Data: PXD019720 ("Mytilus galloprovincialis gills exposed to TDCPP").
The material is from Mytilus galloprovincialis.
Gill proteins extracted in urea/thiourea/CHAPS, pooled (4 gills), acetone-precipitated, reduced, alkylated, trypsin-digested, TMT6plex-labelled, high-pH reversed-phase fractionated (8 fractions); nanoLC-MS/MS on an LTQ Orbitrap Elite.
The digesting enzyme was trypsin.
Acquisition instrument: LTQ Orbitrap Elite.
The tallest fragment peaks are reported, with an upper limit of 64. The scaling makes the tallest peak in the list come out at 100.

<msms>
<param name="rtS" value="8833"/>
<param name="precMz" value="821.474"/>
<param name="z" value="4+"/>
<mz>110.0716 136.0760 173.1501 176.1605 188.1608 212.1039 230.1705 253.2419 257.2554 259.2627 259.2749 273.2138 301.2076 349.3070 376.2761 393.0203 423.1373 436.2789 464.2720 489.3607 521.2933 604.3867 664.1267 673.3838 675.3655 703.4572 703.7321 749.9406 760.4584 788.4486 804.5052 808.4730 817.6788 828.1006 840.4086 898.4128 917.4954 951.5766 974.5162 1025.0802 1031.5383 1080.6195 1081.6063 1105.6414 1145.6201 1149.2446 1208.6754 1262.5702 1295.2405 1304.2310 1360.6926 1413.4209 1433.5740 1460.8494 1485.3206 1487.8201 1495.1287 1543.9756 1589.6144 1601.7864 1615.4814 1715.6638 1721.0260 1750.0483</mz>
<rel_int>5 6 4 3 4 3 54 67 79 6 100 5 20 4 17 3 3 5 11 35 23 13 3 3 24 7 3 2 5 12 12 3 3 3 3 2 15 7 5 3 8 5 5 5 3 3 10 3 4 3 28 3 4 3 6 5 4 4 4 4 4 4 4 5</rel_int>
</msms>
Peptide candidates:
  (tmt)-AYGPGLEGGITDK(tmt)K(tmt)QEFTVDIK(tmt) - 0.99
Mods: a TMT 6/10/11-plex tag on the N-terminus, a TMT 6/10/11-plex tag on K13, a TMT 6/10/11-plex tag on K14 and a TMT 6/10/11-plex tag on K22; Elemental formula: C138[13C]16H248N30[15N]4O43; Explained intensity: 46%; Bonds covered: 17 of 21; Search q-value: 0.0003; Protein match: Calponin-homology (CH) domain-containing protein (MGAL_10B092334B, A0A8B6CEG0); Residues the ladder does not order: P4-G5, I10-D12
Explained peaks:
y1+: 376.28
y2+: 489.36
y3+: 604.39
y4+: 703.46
y5+: 804.51
y6+: 951.58
y7+: 1080.62
y8+: 1208.68
b1+: 301.21
b2+: 464.27
b3+: 521.29
b5+: 675.37
b6+: 788.45
b7+: 917.50
b8+: 974.52
b9+: 1031.54
b12+: 1360.69
a1+: 273.21
a2+: 436.28
a6+: 760.46
internal GPG: 212.10
Imm-Y: 136.08
whole tag: 230.17